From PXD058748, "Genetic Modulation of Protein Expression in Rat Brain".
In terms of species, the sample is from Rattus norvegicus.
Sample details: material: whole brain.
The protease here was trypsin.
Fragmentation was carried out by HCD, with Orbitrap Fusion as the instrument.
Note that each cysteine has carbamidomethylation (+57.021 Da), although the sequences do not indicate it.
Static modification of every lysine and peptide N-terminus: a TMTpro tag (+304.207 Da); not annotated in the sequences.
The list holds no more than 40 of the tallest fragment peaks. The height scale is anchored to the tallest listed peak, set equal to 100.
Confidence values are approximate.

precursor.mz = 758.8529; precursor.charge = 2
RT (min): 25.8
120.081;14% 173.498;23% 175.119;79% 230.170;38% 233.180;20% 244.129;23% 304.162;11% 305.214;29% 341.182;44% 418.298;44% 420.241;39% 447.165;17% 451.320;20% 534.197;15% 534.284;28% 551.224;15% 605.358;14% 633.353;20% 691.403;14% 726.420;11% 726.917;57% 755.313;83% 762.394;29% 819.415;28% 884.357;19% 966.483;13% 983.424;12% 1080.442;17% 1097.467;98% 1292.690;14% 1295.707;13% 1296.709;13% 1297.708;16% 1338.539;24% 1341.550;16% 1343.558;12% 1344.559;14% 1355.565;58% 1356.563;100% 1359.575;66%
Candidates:
1. DNVEGFSCER, 0.99
Calculated monoisotopic mass: 1515.6948 Da | Precursor error: -2.4 ppm | Share of listed intensity explained: 48% | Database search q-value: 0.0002 | Protein: Laminin subunit gamma-1 (Lamc1, F1MAA7) | Residues: 465-474 | Taxon: Rattus norvegicus | Measured neutral mass: 1515.691 Da | Residues the ladder does not order: S7-C8
Fragment annotation: immonium F at 120.081, y1 at 175.119, y2 at 304.162, cleaved tag at 305.214, b1 at 420.241, y3-NH3 at 447.165, y4-NH3 at 534.197, b2 at 534.284, y4 at 551.224, a3 at 605.358, b3 at 633.353, y6 at 755.313, b4 at 762.394, b5 at 819.415, y7 at 884.357, b6 at 966.483, y8 at 983.424, y9-NH3 at 1080.442, y9 at 1097.467